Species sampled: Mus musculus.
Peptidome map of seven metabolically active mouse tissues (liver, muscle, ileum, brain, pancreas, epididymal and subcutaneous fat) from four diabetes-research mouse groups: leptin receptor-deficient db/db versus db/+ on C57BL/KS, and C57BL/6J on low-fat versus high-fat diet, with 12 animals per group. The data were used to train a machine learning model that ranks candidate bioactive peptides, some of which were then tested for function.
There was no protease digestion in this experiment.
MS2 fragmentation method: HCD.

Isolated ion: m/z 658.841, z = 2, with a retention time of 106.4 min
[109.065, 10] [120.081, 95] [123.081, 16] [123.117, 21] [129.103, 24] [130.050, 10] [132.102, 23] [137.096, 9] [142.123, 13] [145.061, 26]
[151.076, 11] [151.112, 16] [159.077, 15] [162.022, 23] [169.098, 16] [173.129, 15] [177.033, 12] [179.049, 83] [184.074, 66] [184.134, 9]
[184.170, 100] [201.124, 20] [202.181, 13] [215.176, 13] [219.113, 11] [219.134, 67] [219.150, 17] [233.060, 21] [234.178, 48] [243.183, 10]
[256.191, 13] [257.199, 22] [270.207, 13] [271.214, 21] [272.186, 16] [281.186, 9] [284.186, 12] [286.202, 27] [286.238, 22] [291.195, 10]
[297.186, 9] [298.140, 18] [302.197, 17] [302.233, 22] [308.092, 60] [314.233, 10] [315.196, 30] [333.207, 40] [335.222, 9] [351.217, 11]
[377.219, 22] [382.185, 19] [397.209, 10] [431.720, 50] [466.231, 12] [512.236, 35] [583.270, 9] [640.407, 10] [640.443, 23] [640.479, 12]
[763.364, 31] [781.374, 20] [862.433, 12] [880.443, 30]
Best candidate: PAEVDPATVFASL
P(correct): 99%
Elemental formula: C60H93N13O20
Bond coverage: 8 of 12
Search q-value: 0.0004
Neutral mass: 1315.667 Da
Stretches of unproven order: P1-A2, P6-T8, F10-A11
Identified fragments:
[109.065, 10] [unknown] [120.081, 95] [imm. F] [123.081, 16] [unknown] [123.117, 21] [unknown] [129.103, 24] [unknown] [130.050, 10] [unknown] [132.102, 23] [y1] [137.096, 9] [unknown] [142.123, 13] [unknown] [145.061, 26] [unknown]
[151.076, 11] [unknown] [151.112, 16] [unknown] [159.077, 15] [unknown] [162.022, 23] [unknown] [169.098, 16] [b2] [173.129, 15] [unknown] [177.033, 12] [unknown] [179.049, 83] [unknown] [184.074, 66] [unknown] [184.134, 9] [unknown]
[184.170, 100] [unknown] [201.124, 20] [y2-H2O] [202.181, 13] [unknown] [215.176, 13] [unknown] [219.113, 11] [unknown] [219.134, 67] [y2] [219.150, 17] [unknown] [233.060, 21] [unknown] [234.178, 48] [unknown] [243.183, 10] [unknown]
[256.191, 13] [unknown] [257.199, 22] [unknown] [270.207, 13] [unknown] [271.214, 21] [unknown] [272.186, 16] [unknown] [281.186, 9] [unknown] [284.186, 12] [unknown] [286.202, 27] [unknown] [286.238, 22] [unknown] [291.195, 10] [unknown]
[297.186, 9] [unknown] [298.140, 18] [b3] [302.197, 17] [unknown] [302.233, 22] [unknown] [308.092, 60] [unknown] [314.233, 10] [unknown] [315.196, 30] [unknown] [333.207, 40] [unknown] [335.222, 9] [unknown] [351.217, 11] [unknown]
[377.219, 22] [unknown] [382.185, 19] [unknown] [397.209, 10] [b4] [431.720, 50] [unknown] [466.231, 12] [unknown] [512.236, 35] [b5] [583.270, 9] [unknown] [640.407, 10] [unknown] [640.443, 23] [unknown] [640.479, 12] [unknown]
[763.364, 31] [b8-H2O] [781.374, 20] [b8] [862.433, 12] [b9-H2O] [880.443, 30] [b9]